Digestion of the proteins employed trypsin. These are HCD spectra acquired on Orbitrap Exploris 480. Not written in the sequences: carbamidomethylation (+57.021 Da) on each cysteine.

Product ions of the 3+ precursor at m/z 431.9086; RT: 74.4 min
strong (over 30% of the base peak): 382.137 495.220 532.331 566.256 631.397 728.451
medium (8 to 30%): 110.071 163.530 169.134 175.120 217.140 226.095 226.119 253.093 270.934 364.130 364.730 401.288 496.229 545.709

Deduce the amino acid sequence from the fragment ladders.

In neutral form, the 3+ precursor at m/z 431.9086 has a mass of 1292.704 Da.

Reading from the C-terminal end, the y series starts at water plus a proton (19.018):
y1 175.120: +156.102 = R
y3 401.288: +226.168 = a mass that would fit L/I + L/I
y4 532.331: +131.043 = M
y5 631.397: +99.066 = V
y6 728.451: +97.054 = P
From the last y ion to the whole peptide (MH+): 565.26 = a gap, left open

b ions read from the N-terminal end; the starting point is a proton (1.007):
b2 253.093: +252.086 = possibly D + H
b3 382.137: +129.044 = E
b4 495.220: +113.083 = L/I
b5 566.256: +71.036 = A

Sequence with mass gaps: (252.086 Da)ELAPVM(226.168 Da)R. Any L could be I.

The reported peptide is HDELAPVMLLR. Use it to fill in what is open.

The gap of 252.086 is HD, calculated 252.086.
The gap of 226.168 is LL, calculated 226.168.
Total: 1292.691 Da calculated, 1292.704 Da from the precursor.

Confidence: high, 99%
Labelled peaks: 175.12 -> y1; 401.29 -> y3; 532.33 -> y4; 631.40 -> y5; 728.45 -> y6; 364.73 -> y6++; 253.09 -> b2; 382.14 -> b3; 495.22 -> b4; 566.26 -> b5; 364.13 -> b3-H2O; 110.07 -> immonium H